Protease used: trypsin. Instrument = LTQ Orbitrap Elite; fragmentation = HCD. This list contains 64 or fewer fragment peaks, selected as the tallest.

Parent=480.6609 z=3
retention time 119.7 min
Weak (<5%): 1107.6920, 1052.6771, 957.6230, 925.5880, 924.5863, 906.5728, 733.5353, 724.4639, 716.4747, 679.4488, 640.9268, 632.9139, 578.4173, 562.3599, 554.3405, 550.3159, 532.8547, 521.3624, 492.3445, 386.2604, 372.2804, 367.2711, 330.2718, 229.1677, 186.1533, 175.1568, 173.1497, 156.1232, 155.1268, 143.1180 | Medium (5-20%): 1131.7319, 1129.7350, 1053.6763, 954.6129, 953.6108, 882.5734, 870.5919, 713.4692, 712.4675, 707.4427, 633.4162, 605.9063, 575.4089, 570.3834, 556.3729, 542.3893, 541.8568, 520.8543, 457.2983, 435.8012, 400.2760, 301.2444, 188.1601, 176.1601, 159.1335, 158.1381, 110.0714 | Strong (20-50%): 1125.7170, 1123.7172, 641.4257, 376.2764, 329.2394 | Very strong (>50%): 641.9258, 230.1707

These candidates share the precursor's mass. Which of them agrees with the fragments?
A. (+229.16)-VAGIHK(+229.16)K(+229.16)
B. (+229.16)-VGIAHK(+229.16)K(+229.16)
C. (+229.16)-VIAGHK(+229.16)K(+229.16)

Best fit: A

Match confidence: confident
Interpreted peaks: [(376.2764, "y_1"), (733.5353, "y_2"), (367.2711, "y_2++"), (870.5919, "y_3"), (435.8012, "y_3++"), (492.3445, "y_4++"), (520.8543, "y_5++"), (556.3729, "y_6++"), (329.2394, "b_1"), (400.2760, "b_2"), (457.2983, "b_3"), (570.3834, "b_4"), (707.4427, "b_5"), (532.8547, "b_6++"), (301.2444, "a_1"), (372.2804, "a_2"), (542.3893, "a_4"), (679.4488, "a_5"), (110.0714, "immonium H"), (230.1707, "intact tag")]